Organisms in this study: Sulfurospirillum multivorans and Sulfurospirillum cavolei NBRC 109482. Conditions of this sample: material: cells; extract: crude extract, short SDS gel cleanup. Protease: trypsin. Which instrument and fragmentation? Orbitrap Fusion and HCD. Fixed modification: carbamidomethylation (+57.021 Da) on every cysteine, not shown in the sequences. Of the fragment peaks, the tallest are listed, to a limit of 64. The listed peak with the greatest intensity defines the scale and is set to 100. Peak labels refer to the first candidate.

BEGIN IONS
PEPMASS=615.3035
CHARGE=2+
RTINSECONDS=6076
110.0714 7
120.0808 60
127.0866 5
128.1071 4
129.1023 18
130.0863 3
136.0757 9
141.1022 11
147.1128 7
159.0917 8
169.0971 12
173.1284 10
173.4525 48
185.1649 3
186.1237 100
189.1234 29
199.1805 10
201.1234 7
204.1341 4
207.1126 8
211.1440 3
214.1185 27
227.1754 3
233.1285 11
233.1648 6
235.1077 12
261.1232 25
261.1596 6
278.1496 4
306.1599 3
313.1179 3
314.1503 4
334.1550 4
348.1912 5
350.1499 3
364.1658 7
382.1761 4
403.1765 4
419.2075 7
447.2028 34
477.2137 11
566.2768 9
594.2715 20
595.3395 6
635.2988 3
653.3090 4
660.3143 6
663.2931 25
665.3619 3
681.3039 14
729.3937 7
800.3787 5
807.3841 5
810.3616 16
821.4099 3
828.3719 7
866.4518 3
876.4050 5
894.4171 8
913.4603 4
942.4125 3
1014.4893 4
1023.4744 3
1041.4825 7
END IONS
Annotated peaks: 189.12 [y2 +LG] | 214.12 [b2 +NV] | 660.31 [b5 +PYW] | 807.38 [b6 +F] | 894.42 [b7 +S] | 1041.48 [b8 +F] | 876.41 [b7-H2O] | 1023.47 [b8-H2O] | 186.12 [a2] | 348.19 [int. SFL] | 364.17 [int. FSF-H2O] | 382.18 [int. FSF] | 447.20 [int. PYW] | 594.27 [int. PYWF] | 681.30 [int. PYWFS] | 828.37 [int. PYWFSF] | 120.08 [Imm-F] | 136.08 [Imm-Y] | 159.09 [Imm-W]
Best candidate: NVPYWFSFLG
Confidence in the match: confident, 99%
PTMs: none
Calculated mass: 1228.5917 Da
Error: +0.6 ppm
Matched intensity: 50%
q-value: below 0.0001
Precursor neutral mass: 1228.592 Da
Residues the ladder does not order: N1-V2, P3-W5, L9-G10